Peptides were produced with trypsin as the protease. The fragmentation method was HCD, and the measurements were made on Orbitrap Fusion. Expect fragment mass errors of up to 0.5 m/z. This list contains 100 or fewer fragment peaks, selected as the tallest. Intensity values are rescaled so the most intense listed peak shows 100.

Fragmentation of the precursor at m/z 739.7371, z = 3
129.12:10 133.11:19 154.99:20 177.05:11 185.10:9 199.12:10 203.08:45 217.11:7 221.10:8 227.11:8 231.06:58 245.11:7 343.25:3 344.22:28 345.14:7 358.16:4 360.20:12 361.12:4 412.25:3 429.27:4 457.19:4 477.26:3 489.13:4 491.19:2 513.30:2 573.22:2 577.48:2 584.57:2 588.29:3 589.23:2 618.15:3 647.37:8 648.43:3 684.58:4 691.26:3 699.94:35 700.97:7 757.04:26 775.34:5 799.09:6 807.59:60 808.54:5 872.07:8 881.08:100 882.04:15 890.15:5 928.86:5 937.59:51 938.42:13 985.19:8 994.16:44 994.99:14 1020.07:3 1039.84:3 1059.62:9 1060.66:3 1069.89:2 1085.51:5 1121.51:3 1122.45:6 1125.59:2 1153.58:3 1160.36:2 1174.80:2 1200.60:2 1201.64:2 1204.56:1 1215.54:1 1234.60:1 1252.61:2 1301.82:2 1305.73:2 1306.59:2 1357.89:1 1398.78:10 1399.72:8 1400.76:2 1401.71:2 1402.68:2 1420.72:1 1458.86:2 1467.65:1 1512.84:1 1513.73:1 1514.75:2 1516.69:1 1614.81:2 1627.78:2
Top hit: VMLLFTNPTDVERLVEGGVK (tentative); else VMLLFTNPTDVERIVEGGVK (tentative)
Measured neutral mass: 2216.189 Da
Fragment assignments (best match): y1-H2O+ (129.12), a2+ (203.08), b2+ (231.06), y5++ (245.11), y4-NH3+ (343.25), b3+ (344.22), y4+ (360.20), y4+ 13C (361.12), b4+ (457.19), y5+ (489.13), y6+ (588.29), y13++ (699.94), y14++ (757.04), y15++ (807.59), y16-H2O++ (872.07), y16++ (881.08), y17++ (937.59), y18-H2O++ (985.19), y18++ (994.16), y19++ (1059.62), y10+ (1085.51), y11+ (1200.60), y11+ 13C (1201.64), y12+ (1301.82), y13+ (1398.78), y13+ 13C (1399.72), y14+ (1512.84), y14+ 13C (1513.73), b13+ (1516.69)